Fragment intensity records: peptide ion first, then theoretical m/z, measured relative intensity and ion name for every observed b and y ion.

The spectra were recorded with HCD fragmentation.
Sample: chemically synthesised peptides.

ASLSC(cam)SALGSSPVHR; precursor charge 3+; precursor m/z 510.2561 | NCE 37
159.076 190 b2+
175.119 350 y1+
254.653 170 y4++
272.160 70 b3+
298.169 40 y5++
312.178 160 y2+
359.193 30 b4+
370.196 30 y7++
411.246 110 y3+
426.738 60 y8++
505.773 40 y10++
508.299 500 y4+
519.223 40 b5+
585.788 20 y11++
595.331 210 y5+
629.304 60 y12++
677.292 20 b7+
682.363 240 y6+
739.385 999 y7+
852.469 330 y8+
923.506 170 y9+
1010.538 180 y10+
1257.600 20 y12+

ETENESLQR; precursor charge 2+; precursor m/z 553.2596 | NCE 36
175.119 380 y1+
231.098 130 b2+
303.178 400 y2+
416.262 350 y3+
503.294 999 y4+
632.336 480 y5+
746.379 719 y6+
875.422 480 y7+
976.469 40 y8+

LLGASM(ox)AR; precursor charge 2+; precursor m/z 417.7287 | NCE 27
175.119 10 y1+
227.175 200 b2+
284.197 40 b3+
361.187 60 y7++
480.223 80 y4+
551.261 60 y5+
608.282 999 y6+
721.366 180 y7+

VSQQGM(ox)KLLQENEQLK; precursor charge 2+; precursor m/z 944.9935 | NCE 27
260.197 400 y2+
388.255 200 y3+
631.341 400 y5+
760.384 400 y6+
787.914 200 y13++
815.399 200 b14++
851.943 200 y14++
871.941 200 b15++
888.442 799 y7+
895.459 400 y15++
1001.545 999 b9+
1114.610 599 y9+
1129.603 200 b10+
1242.705 200 y10+
1446.762 200 y12+

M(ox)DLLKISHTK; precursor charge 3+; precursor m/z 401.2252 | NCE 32
147.113 240 y1+
193.113 70 y3++
236.629 110 y4++
248.160 410 y2+
263.070 230 b2+
293.171 160 y5++
357.219 200 y6++
376.154 320 b3+
385.219 270 y3+
409.228 40 b7++
413.761 190 y7++
470.303 100 y8++
472.251 999 y4+
489.238 30 b4+
527.816 120 y9++
585.336 789 y5+
713.430 250 y6+
817.449 30 b7+
826.515 80 y7+

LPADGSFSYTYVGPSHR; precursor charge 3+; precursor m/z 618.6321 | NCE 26
175.119 30 y1+
211.144 60 b2+
248.635 110 y4++
277.146 190 y5++
326.680 110 y6++
399.210 30 y3+
408.212 140 y7++
458.735 50 y8++
496.263 320 y4+
553.284 999 y5+
652.353 420 y6+
729.344 40 y13++
775.362 120 b8+
786.857 120 y14++
815.416 230 y7+
822.376 270 y15++
870.902 180 y16++
916.464 120 y8+
938.425 100 b9+
1039.473 190 b10+
1202.536 160 b11+

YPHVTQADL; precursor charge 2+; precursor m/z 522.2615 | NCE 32
132.102 999 y1+
247.129 799 y2+
261.123 60 b2+
299.653 50 b5++
318.166 40 y3+
363.682 180 b6++
398.182 440 b3+
399.201 80 b7++
456.714 70 b8++
497.251 360 b4+
598.298 230 b5+
726.357 470 b6+
797.394 410 b7+
880.452 30 y8+
912.421 669 b8+